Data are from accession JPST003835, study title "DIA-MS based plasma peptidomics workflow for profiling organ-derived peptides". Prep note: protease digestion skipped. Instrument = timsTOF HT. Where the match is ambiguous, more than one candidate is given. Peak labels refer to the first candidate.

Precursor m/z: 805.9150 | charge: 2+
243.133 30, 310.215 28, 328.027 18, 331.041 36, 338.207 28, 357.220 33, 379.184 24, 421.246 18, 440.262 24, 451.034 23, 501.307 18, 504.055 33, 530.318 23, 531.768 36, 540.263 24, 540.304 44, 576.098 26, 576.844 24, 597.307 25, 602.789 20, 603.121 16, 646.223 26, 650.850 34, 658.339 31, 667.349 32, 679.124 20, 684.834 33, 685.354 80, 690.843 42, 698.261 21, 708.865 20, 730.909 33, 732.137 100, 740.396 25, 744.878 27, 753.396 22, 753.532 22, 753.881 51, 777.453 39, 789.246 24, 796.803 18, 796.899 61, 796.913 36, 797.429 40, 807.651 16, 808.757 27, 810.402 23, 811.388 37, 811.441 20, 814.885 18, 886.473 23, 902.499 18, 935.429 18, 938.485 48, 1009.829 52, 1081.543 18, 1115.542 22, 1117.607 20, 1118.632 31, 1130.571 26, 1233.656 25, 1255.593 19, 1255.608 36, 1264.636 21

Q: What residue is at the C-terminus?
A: Residue: serine (S).

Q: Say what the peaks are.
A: 243.133 b2, 338.207 b3-H2O, 379.184 y4, 540.304 b5-H2O, 658.339 b12-H2O^2, 667.349 b12^2, 684.834 y13^2, 708.865 b13-H2O^2, 744.878 b14-NH3^2, 753.396 b14^2, 796.899 precursor-H2O^2, 902.499 b8, 938.485 y9, 1117.607 b10, 1255.608 y12

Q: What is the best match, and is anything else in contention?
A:
- EIITTDKTSKDTTAS 0.99

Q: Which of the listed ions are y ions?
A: y4, y9, y12 and y13.